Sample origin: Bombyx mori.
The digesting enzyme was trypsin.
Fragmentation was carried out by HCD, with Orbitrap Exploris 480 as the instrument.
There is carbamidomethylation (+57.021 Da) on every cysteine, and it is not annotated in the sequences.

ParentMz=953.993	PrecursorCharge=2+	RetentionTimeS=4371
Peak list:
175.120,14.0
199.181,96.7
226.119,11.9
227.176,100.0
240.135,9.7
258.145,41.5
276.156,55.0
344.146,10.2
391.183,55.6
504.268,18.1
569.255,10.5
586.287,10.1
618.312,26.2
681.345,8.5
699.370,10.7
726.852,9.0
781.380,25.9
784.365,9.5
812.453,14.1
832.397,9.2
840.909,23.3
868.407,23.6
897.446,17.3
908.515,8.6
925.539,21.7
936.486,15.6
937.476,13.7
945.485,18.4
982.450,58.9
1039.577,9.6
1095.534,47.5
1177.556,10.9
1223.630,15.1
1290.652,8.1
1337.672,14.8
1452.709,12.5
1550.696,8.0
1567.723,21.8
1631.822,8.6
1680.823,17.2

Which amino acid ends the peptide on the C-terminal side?
K, that is, lysine.

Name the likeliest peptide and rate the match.
ILLDDNKINSYNIDEK
Assignment confidence: 99%

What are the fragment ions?
199.181 = a(2), 227.176 = b(2), 258.145 = y(2)-H2O, 276.156 = y(2), 344.146 = int(LDD), 391.183 = y(3), 504.268 = y(4), 618.312 = y(5), 726.852 = y(12)^2+, 781.380 = y(6), 784.365 = y(13)^2+, 812.453 = b(7), 832.397 = y(14)-NH3^2+, 840.909 = y(14)^2+, 868.407 = y(7), 897.446 = y(15)^2+, 908.515 = b(8)-NH3, 925.539 = b(8), 945.485 = parent-NH3^2+, 982.450 = y(8), 1039.577 = b(9), 1095.534 = y(9), 1223.630 = y(10), 1337.672 = y(11), 1452.709 = y(12), 1550.696 = y(13)-NH3, 1567.723 = y(13), 1631.822 = b(14), 1680.823 = y(14)

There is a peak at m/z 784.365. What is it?
The ion y(13)^2+ gives the peak at m/z 784.365; it corresponds to the last 13 residues (DDNKINSYNIDEK), charge 2+.

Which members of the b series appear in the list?
b2, b7, b8, b9 and b14.

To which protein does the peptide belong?
UV excision repair protein RAD23 (100328606, D2CZY1), residues 51 to 66.

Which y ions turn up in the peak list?
y2, y3, y4, y5, y6, y7, y8, y9, y10, y11, y12, y13, y14 and y15.